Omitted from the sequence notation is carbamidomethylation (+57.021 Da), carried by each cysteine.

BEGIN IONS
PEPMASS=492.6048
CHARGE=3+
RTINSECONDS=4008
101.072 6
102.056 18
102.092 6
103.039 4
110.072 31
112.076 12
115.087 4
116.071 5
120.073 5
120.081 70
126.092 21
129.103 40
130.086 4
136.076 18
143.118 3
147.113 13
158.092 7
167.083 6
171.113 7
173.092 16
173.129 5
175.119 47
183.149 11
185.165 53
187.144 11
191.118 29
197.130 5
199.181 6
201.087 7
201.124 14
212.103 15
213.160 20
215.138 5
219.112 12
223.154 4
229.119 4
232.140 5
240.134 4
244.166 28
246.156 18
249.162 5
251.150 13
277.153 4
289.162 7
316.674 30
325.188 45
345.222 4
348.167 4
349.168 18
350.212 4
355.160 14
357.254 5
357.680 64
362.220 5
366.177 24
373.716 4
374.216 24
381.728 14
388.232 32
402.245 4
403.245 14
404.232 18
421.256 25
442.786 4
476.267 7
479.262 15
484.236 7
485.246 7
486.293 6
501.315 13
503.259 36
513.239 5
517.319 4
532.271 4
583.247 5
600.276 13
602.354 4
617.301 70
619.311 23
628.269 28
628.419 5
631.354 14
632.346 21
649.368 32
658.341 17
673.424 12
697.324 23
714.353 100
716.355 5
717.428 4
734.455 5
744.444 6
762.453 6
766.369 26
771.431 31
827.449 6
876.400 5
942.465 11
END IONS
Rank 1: [+42.0106]-KIHIDLPNEQAR [85%]
Elemental formula: C64H106N20O20
Mass error: +2.3 ppm
Intensity explained: 53%
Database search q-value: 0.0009
Organism: Homo sapiens
Neutral mass: 1474.793 Da
Residues whose order the peaks leave open: I2-H3
Fragment assignments:
101.072 → Q immonium
102.056 → E immonium
110.072 → H immonium
143.118 → a(1)
158.092 → y(1)-17
171.113 → b(1)
175.119 → y(1)
201.124 → internal ID-28
212.103 → internal PN
223.154 → internal IH-28
229.119 → internal ID
246.156 → y(2)
251.150 → internal IH
316.674 → b(5)-17^2
325.188 → b(5)^2
349.168 → y(6)-17^2
357.680 → y(6)^2
366.177 → internal HID
374.216 → y(3)
381.728 → b(6)^2
403.245 → b(3)-18
404.232 → b(3)-17
421.256 → b(3)
479.262 → internal IHID
485.246 → y(4)-18
503.259 → y(4)
517.319 → b(4)-17
600.276 → y(5)-17
617.301 → y(5)
631.354 → b(5)-18
632.346 → b(5)-17
649.368 → b(5)
697.324 → y(6)-17
714.353 → y(6)
734.455 → a(6)
744.444 → b(6)-18
762.453 → b(6)
942.465 → y(8)

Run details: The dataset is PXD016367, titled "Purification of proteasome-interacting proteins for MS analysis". Sample organism: Homo sapiens. Sample details: strain: HCT116; material: cells; genotype: PSMD6-EGFP-3xFLAG knock-in (homozygous); treatment: formaldehyde cross-linking 0.2%; extract: anti-FLAG pull-down, FLAG peptide elution. Digestion was done with trypsin. MS2 spectra: HCD, acquired on Q Exactive.